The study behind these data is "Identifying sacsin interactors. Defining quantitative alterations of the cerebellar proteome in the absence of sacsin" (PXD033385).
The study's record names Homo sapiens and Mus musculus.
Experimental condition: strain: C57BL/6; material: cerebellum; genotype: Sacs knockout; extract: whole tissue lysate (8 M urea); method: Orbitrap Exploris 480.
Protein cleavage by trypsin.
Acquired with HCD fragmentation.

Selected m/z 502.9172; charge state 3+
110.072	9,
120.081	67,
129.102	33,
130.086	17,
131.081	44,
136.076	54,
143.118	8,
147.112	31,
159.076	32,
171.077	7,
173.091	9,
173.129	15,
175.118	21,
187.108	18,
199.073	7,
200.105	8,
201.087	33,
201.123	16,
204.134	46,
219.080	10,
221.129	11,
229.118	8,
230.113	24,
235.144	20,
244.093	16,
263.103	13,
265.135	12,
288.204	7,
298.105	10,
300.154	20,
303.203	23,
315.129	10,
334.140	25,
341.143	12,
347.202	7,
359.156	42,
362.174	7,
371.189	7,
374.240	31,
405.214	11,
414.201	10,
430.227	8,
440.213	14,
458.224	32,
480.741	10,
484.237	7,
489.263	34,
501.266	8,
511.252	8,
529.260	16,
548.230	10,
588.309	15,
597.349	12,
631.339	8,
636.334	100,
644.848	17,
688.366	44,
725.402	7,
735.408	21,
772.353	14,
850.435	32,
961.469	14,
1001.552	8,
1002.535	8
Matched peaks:
m/z 120.081: F immonium
m/z 129.102: y1-H2O
m/z 130.086: y1-NH3
m/z 131.081: a2
m/z 147.112: y1
m/z 159.076: b2
m/z 173.091: internal AE-CO
m/z 187.108: y2-NH3
m/z 200.105: internal AQ
m/z 201.087: internal AE
m/z 201.123: internal EV-CO
m/z 204.134: y2
m/z 229.118: internal EV
m/z 230.113: b3
m/z 244.093: internal QD
m/z 263.103: internal FD
m/z 300.154: internal AEV
m/z 303.203: y3
m/z 315.129: internal AQD
m/z 334.140: internal FDA
m/z 341.143: b4-H2O
m/z 359.156: b4
m/z 371.189: internal AAEV
m/z 374.240: y4
m/z 414.201: internal VAQD
m/z 430.227: a5
m/z 440.213: b5-H2O
m/z 458.224: b5
m/z 480.741: y9-H2O^2
m/z 489.263: y5
m/z 501.266: a6
m/z 511.252: b6-H2O
m/z 529.260: b6
m/z 636.334: y6
m/z 735.408: y7
m/z 772.353: b8
m/z 850.435: y8
m/z 961.469: y9-NH3
Peptide call: SAAEVAQDVFDAVGK - 0.99
Modified residues: none; Calculated mass: 1505.7362 Da; Share of listed intensity explained: 72%; Bond coverage: 13 of 14; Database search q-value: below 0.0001; Species: Mus musculus; Residues the ladder does not order: S1-A2